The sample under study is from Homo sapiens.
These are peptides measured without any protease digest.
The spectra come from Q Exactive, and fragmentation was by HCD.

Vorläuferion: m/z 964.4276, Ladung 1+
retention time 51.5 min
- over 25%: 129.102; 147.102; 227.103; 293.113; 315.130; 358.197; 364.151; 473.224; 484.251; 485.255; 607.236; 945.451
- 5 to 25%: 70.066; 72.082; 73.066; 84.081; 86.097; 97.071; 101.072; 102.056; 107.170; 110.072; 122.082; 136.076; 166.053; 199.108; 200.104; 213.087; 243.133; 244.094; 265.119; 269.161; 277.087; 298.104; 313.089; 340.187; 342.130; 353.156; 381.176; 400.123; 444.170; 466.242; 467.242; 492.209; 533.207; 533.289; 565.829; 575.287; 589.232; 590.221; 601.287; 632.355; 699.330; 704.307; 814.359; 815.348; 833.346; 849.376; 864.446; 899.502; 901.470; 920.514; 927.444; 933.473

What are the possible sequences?
YEAQDPEI (prob. 0.99)

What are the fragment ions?
Imm-P 70.066, Imm-L/I 86.097, Imm-Q 101.072, Imm-E 102.056, Imm-Y 136.076, y2-H2O 243.133, a2 265.119, b2 293.113, int(AQD) 315.130, y3-H2O 340.187, int(DPE) 342.130, y3 358.197, b3 364.151, int(EAQD) 444.170, y4 473.224, b4 492.209, y5 601.287, b5 607.236

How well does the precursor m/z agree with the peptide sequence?
Theory gives m/z 964.4258; the error is then +1.8 ppm.

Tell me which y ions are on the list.
y3, y4 and y5.

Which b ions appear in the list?
b2, b3, b4 and b5.

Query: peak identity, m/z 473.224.
The signal at m/z 473.224 is annotated y4: the last 4 residues (DPEI), charge 1+.